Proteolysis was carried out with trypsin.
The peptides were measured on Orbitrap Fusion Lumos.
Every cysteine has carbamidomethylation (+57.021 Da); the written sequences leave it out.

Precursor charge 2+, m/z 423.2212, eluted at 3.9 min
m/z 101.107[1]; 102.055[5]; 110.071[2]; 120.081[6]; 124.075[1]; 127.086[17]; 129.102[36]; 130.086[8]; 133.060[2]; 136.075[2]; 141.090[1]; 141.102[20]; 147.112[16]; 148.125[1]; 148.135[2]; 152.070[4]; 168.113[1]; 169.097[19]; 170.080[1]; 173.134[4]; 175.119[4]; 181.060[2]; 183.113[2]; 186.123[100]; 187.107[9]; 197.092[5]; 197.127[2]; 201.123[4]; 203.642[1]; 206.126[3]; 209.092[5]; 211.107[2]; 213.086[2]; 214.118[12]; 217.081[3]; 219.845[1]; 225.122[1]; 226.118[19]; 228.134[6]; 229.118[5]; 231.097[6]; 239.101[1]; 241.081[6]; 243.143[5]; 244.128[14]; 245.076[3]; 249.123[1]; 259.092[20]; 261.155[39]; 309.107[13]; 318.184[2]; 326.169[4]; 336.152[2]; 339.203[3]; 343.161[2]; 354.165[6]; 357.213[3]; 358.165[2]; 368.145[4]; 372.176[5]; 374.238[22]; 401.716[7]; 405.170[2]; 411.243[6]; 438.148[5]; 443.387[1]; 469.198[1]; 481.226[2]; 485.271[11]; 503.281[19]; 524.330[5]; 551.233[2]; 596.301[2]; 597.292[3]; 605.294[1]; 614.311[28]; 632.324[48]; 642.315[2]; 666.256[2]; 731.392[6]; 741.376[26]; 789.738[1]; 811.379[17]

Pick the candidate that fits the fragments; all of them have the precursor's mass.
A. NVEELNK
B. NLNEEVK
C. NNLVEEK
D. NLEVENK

A, i.e. NVEELNK. Number of matched b and y ions: 8 for A, 3 for B, 2 for C and 4 for D.

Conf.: firm
Peak assignments:
K immonium: 101.107
E immonium: 102.055
y1-H2O: 129.102
y1-NH3: 130.086
y1: 147.112
a2: 186.123
b2-NH3: 197.092
internal VE-CO: 201.123
internal VE-H2O: 211.107
b2: 214.118
internal LN: 228.134
internal VE: 229.118
internal EE-CO: 231.097
internal EE-H2O: 241.081
y2-H2O: 243.143
y2-NH3: 244.128
internal EE: 259.092
y2: 261.155
b3: 343.161
internal EEL-H2O: 354.165
y3-NH3: 357.213
internal EEL: 372.176
y3: 374.238
y4-H2O: 485.271
y4: 503.281
y5-H2O: 614.311
y5: 632.324
y6: 731.392